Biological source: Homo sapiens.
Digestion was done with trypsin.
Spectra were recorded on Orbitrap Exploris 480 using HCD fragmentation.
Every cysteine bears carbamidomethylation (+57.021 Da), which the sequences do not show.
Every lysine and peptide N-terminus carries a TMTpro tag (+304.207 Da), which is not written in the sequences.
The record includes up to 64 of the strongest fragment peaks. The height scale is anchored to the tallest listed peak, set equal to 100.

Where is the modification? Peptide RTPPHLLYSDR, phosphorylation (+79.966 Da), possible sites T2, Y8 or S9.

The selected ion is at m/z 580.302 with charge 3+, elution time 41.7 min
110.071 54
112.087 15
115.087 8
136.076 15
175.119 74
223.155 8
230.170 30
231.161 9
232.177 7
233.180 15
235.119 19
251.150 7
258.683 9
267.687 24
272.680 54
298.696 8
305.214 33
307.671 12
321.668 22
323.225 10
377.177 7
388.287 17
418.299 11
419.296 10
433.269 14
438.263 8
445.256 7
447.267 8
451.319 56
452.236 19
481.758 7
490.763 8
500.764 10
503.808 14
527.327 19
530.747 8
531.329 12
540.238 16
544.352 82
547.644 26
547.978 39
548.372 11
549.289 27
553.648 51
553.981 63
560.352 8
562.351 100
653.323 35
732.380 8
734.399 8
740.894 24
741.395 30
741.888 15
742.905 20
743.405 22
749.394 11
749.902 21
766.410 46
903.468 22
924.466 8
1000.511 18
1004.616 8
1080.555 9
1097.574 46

Site: T2. Peptide: RT(ph)PPHLLYSDR. Localization to T2 is in line with y5 at 653.323, y6 at 766.410 and y9 at 1097.574; localization to Y8 is not. Compatible with y5 at 653.323, y6 at 766.410 and y9 at 1097.574: T2. Not compatible: S9.

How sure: 0.99
Labelled peaks: 110.071 -> imm(H), 112.087 -> imm(R-NH3), 136.076 -> imm(Y), 175.119 -> y1, 223.155 -> int HL-CO, 231.161 -> b1²⁺, 235.119 -> int PH, 251.150 -> int HL, 272.680 -> b2-H3PO4²⁺, 305.214 -> whole tag, 321.668 -> b2²⁺, 377.177 -> y3, 438.263 -> b5-H3PO4²⁺, 445.256 -> int PPHL, 452.236 -> y7²⁺, 500.764 -> y8²⁺, 540.238 -> y4, 544.352 -> b2-H3PO4, 547.644 -> precursor-H3PO4³⁺, 547.978 -> precursor-H3PO4³⁺ iso1, 549.289 -> y9²⁺, 653.323 -> y5, 766.410 -> y6, 903.468 -> y7, 1000.511 -> y8, 1080.555 -> y9-NH3, 1097.574 -> y9